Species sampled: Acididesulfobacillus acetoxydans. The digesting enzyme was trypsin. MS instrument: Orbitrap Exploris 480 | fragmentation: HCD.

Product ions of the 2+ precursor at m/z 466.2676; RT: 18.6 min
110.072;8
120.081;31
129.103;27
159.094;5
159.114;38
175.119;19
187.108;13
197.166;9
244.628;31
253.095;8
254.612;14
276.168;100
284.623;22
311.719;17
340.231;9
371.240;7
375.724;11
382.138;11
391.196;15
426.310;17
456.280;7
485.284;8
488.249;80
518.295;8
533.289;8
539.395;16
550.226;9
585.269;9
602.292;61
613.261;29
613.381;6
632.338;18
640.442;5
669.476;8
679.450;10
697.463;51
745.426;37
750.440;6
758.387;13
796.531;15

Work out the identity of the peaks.
175.119 -> y1, 518.295 -> y4, 632.338 -> y5, 745.426 -> y6, 187.108 -> b2, 159.114 -> a2

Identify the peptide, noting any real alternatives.
SVLNTLER [98%]
Probably co-isolated: KILALTGVNPDTR/3 at m/z 466.61, with 276.168 -> y2, 391.196 -> y3, 426.310 -> b4, 488.249 -> y4, 539.395 -> b5, 602.292 -> y5, 640.442 -> b6, 697.463 -> b7, 758.387 -> y7, 796.531 -> b8